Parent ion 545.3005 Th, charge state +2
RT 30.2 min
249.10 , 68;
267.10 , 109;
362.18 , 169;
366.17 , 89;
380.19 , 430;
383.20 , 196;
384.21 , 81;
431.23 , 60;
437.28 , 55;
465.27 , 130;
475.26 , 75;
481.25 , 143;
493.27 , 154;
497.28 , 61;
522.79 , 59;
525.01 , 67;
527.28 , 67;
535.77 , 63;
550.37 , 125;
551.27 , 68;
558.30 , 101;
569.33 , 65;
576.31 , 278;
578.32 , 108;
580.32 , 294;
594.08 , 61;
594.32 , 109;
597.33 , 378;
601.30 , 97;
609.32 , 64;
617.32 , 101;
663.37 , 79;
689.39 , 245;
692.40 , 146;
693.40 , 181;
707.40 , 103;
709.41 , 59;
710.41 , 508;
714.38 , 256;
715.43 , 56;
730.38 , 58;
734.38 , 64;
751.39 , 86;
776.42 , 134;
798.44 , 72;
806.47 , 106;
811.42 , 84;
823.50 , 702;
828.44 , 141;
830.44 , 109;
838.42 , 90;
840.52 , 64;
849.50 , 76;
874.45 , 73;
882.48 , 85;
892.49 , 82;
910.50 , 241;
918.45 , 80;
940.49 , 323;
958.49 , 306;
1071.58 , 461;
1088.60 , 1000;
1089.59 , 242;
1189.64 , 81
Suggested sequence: EHILTLHNL
Confidence: 99%
PTMs: none
Formula: C49H80N14O14
Error: -10.4 ppm
Matched intensity: 50%
Backbone bonds with an ion: 6 of 8
Source protein: Vacuolar protein sorting-associated protein 33A (VPS33A, Q96AX1)
Residues: 439-447
Measured neutral mass: 1088.586 Da
Marked peaks:
y7	823.50
y6	710.41
b3	380.19
y5	597.33
b8-H2O	940.49
b8	958.49
b5-H2O	576.31
b6-H2O	689.39
prec	1089.59
y3	383.20
y6-NH3	693.40
b3-H2O	362.18
b4	493.27
y6-H2O	692.40
a4	465.27
b5	594.32
b2	267.10
y7-NH3	806.47
b6	707.40
y3-NH3	366.17
y3 M+1	384.21
b4-H2O	475.26
b2-H2O	249.10
Likely interfering peptide: DSIERLPVY, charge 2, m/z 546.29; its peaks: b6 714.38, y6 776.42, b7 811.42, b8 910.50

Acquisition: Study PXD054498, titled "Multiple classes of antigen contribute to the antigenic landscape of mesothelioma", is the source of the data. In terms of species, the sample is from Homo sapiens. Recorded for this sample: material: pleural effusion cells; clinical group: epithelioid malignant pleural mesothelioma; extract: HLA class I peptides (W6/32 immunoprecipitation). There was no protease digestion in this experiment. MS/MS acquired on Bruker Daltonics timsTOF series.